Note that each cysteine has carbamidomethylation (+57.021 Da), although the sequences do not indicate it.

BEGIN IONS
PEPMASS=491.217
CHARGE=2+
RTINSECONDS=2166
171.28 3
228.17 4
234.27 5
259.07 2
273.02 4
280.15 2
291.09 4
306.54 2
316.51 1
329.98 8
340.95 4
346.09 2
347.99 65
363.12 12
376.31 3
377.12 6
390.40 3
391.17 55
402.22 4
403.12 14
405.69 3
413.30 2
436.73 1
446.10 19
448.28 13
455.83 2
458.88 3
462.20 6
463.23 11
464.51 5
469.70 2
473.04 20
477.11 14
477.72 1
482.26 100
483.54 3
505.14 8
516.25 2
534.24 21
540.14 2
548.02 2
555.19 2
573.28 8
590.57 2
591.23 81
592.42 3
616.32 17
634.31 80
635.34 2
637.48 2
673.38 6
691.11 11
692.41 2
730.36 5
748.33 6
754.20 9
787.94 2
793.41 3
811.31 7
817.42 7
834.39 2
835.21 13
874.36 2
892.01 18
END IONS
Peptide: GLGYGGEGGSGA
Reliability: 99%
Mods: none
Molecular formula: C40H60N12O17
Calculated monoisotopic mass: 980.4199 Da
Matched intensity: 76%
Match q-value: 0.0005
Cleavage: one end was not made by the enzyme
Stretches of unproven order: G1-L2, G11-A12
Marked peaks:
291.09: y4
347.99: y5
477.11: y6
534.24: y7
591.23: y8
754.20: y9
811.31: y10
228.17: b3
391.17: b4
448.28: b5
505.14: b6
634.31: b7
691.11: b8
748.33: b9
835.21: b10
273.02: y4-H2O
329.98: y5-H2O
516.25: y7-H2O
573.28: y8-H2O
616.32: b7-H2O
730.36: b9-H2O
874.36: b11-H2O
363.12: a4
482.26: prec-H2O++
592.42: y8 M+1
635.34: b7 M+1

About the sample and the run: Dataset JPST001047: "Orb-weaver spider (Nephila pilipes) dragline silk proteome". Organism: Nephila pilipes. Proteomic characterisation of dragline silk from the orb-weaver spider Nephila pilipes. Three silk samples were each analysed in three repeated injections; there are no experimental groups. Proteins were subjected to digestion with trypsin. Acquired on LTQ Orbitrap. Fragment masses are of low resolution, good to about 0.5 m/z.